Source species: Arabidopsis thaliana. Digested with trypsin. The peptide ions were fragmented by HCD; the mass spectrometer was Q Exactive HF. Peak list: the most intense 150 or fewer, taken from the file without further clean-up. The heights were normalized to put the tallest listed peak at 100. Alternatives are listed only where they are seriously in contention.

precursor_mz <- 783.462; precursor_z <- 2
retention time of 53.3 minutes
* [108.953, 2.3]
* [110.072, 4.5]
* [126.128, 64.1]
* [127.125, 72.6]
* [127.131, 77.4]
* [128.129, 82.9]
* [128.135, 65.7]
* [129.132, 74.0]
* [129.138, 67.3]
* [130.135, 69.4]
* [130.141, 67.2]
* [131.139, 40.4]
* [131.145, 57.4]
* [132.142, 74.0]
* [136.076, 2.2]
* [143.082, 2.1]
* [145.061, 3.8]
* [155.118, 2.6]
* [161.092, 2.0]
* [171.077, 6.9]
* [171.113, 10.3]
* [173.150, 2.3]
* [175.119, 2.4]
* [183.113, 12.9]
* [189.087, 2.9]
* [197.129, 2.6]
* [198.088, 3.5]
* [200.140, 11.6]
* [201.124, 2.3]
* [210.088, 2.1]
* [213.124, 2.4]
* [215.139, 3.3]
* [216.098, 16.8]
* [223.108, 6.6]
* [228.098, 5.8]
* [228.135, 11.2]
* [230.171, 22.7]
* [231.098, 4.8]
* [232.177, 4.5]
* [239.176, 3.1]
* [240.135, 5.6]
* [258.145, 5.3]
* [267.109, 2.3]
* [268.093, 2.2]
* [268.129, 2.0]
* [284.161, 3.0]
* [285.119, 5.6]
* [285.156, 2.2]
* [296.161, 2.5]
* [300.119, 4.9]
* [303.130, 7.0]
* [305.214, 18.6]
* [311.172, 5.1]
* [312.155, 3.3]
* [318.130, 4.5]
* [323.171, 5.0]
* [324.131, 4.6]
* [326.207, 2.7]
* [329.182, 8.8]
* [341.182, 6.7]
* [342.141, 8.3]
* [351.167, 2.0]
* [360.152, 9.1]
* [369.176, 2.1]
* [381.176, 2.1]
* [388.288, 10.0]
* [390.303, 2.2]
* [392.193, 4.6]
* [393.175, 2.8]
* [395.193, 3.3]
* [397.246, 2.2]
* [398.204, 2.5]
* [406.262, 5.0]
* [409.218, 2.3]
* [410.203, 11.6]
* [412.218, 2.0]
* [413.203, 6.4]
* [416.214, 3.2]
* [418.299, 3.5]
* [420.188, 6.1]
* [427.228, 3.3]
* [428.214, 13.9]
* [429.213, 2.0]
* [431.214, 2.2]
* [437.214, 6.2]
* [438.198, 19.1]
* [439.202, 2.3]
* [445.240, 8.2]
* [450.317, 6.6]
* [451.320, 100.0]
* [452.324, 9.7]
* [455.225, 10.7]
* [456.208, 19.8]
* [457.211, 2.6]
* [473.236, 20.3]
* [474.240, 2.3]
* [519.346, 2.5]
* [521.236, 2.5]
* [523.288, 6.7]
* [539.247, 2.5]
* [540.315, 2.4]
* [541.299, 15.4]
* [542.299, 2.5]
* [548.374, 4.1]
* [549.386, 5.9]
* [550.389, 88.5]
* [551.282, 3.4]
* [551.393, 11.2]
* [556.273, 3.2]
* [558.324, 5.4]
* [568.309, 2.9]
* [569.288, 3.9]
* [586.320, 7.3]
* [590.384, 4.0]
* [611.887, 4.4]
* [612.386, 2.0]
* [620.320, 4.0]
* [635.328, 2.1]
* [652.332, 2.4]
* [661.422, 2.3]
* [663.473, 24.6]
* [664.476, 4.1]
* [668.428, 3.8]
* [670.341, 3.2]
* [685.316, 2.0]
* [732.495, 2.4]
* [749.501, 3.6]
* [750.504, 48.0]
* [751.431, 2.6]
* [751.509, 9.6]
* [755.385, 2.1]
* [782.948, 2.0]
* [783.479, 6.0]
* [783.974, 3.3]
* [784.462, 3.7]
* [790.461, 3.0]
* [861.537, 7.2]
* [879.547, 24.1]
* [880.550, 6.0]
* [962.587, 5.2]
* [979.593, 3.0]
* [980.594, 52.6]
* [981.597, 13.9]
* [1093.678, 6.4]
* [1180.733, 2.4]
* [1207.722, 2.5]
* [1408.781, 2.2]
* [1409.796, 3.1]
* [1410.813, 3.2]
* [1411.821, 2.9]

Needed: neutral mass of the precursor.
The neutral mass is 1564.909 Da, from (m/z − 1.00728) × 2.

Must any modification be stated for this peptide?
Yes, a TMTpro tag on K12.

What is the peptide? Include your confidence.
IGSTNITESIVK[TMTpro]
Assignment confidence: 0.99
Other contenders: none found

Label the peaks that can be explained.
126.128 = tag reporter; 127.125 = tag reporter; 127.131 = tag reporter; 128.129 = tag reporter; 128.135 = tag reporter; 129.132 = tag reporter; 129.138 = tag reporter; 130.135 = tag reporter; 130.141 = tag reporter; 131.139 = tag reporter; 131.145 = tag reporter; 132.142 = tag reporter; 145.061 = int(GS); 161.092 = int(ST-CO); 171.077 = int(ST-H2O); 171.113 = b2; 183.113 = int(SI-H2O); 189.087 = int(ST); 197.129 = int(IT-H2O); 198.088 = int(TN-H2O); 200.140 = int(NI-CO); 201.124 = int(SI); 215.139 = int(IT); 216.098 = int(TN); 228.135 = int(NI); 231.098 = int(TE); 240.135 = b3-H2O; 258.145 = b3; 285.119 = int(STN-H2O); 300.119 = int(TES-H2O); 303.130 = int(STN); 305.214 = intact tag; 311.172 = int(TNI-H2O); 318.130 = int(TES); 329.182 = int(TNI); 341.182 = b4-H2O; 360.152 = int(GSTN); 416.214 = int(STNI); 431.214 = int(ITES); 445.240 = a5; 451.320 = y1; 452.324 = y1 isotope; 455.225 = b5-H2O; 456.208 = b5-NH3; 457.211 = b5-NH3 isotope; 473.236 = b5; 474.240 = b5 isotope; 550.389 = y2; 551.393 = y2 isotope; 558.324 = a6; 568.309 = b6-H2O; 569.288 = b6-NH3; 586.320 = b6; 663.473 = y3; 664.476 = y3 isotope; 670.341 = b7-NH3; 732.495 = y4-H2O; 750.504 = y4; 751.509 = y4 isotope; 861.537 = y5-H2O; 879.547 = y5; 880.550 = y5 isotope; 962.587 = y6-H2O; 980.594 = y6; 981.597 = y6 isotope; 1093.678 = y7; 1207.722 = y8